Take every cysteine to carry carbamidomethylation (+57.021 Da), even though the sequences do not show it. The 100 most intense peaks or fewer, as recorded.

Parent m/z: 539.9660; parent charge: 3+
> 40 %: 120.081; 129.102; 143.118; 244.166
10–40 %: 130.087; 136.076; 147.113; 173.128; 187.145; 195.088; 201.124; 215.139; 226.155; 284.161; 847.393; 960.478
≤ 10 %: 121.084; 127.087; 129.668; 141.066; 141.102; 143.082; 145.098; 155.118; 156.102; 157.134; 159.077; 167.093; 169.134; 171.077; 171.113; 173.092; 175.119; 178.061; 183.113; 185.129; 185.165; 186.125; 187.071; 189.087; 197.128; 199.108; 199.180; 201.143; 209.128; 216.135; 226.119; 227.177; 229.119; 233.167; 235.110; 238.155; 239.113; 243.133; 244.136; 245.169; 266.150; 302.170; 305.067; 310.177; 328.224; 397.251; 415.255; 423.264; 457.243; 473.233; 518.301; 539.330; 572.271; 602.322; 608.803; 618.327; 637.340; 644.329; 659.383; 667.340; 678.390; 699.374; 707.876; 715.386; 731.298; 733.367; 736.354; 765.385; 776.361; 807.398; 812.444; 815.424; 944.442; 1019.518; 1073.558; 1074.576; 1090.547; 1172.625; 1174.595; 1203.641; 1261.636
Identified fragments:
y1 147.113
y2 244.166
y4 473.233
y7 815.424
y9 1019.518
y10 1090.547
y11 1203.641
y11 2+ 602.322
b2 201.124
b3 302.170
b4 415.255
y1-H2O 129.102
y1-NH3 130.087
y2-H2O 226.155
b2-H2O 183.113
b3-H2O 284.161
b4-H2O 397.251
a2 173.128
int LA-CO 157.134
int ST-H2O 171.077
int LA 185.129
int TL-CO 187.145
int ST 189.087
int TL-H2O 197.128
int LL-CO 199.180
int TL 215.139
int LL 227.177
int TLL 328.224
int DKVN 457.243
imm(F) 120.081
imm(F) isotope 121.084
y2 isotope 245.169
Proposed peptide: ISTLLAGFDKVNDPK
ID confidence: 0.99
Modifications: none
Molecular formula: C73H120N18O23
Calculated monoisotopic mass: 1616.8774 Da
Backbone bonds with an ion: 9 of 14
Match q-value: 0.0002
Source protein: Acyl carrier protein (BJF96_g8244, A0A2J8DNK9)
Order not fixed by the main ion series: I1-S2, G7-F8, D9-V11, N12-D13

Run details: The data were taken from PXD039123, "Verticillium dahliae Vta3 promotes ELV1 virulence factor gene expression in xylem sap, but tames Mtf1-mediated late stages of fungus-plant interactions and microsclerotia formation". Material from Verticillium dahliae JR2 was analysed. Sample details: strain: JR2; material: mycelium; medium: potato dextrose medium; time: 5 days growth; extract: GFP-Trap pull-down eluate. The digesting enzyme was trypsin. Recorded on Q Exactive HF. Fragment peaks have been charge-reduced to 1+ wherever their charge could be determined.